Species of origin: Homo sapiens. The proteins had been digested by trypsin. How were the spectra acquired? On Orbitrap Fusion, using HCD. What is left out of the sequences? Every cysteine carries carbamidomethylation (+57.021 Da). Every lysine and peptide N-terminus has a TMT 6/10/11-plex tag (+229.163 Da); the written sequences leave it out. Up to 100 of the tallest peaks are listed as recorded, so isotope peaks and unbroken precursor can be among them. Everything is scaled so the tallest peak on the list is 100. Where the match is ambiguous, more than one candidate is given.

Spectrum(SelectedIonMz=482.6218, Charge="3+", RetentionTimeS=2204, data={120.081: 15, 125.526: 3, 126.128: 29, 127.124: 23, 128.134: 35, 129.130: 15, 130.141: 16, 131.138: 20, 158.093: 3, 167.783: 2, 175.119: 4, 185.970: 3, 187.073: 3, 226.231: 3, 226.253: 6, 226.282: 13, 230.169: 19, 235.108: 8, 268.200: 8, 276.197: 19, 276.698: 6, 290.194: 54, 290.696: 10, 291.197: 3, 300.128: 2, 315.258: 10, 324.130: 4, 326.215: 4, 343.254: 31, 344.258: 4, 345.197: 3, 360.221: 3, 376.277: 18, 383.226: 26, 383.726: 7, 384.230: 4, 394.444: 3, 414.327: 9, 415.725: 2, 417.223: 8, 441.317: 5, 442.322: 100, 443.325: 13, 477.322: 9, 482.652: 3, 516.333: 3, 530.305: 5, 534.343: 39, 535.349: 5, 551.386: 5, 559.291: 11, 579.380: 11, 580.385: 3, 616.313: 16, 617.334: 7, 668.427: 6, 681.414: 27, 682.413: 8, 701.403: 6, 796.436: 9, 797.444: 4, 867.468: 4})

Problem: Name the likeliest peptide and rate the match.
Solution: LVHAN(+0.98)FGTK, confident

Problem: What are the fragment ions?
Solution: F immonium = 120.08, reporter ion = 126.13, reporter ion = 127.12, reporter ion = 128.13, reporter ion = 129.13, reporter ion = 130.14, reporter ion = 131.14, cleaved tag = 230.17, b3++ = 290.19, b3++ iso1 = 290.70, b3++ iso2 = 291.20, a1+ = 315.26, internal HAN(+0.98) = 324.13, b1+ = 343.25, b1+ iso1 = 344.26, y1+ = 376.28, b5++ = 383.23, b5++ iso1 = 383.73, b5++ iso2 = 384.23, a2+ = 414.33, b2+ = 442.32, b2+ iso1 = 443.33, y2+ = 477.32, y3-H2O+ = 516.33, y3+ = 534.34, y3+ iso1 = 535.35, a3+ = 551.39, b3+ = 579.38, b3+ iso1 = 580.39, y4+ = 681.41, y4+ iso1 = 682.41, y5+ = 796.44, y5+ iso1 = 797.44, y6+ = 867.47

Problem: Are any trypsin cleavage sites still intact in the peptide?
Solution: Missed cleavages: none.

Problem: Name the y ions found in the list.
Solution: y1, y2, y3, y4, y5 and y6.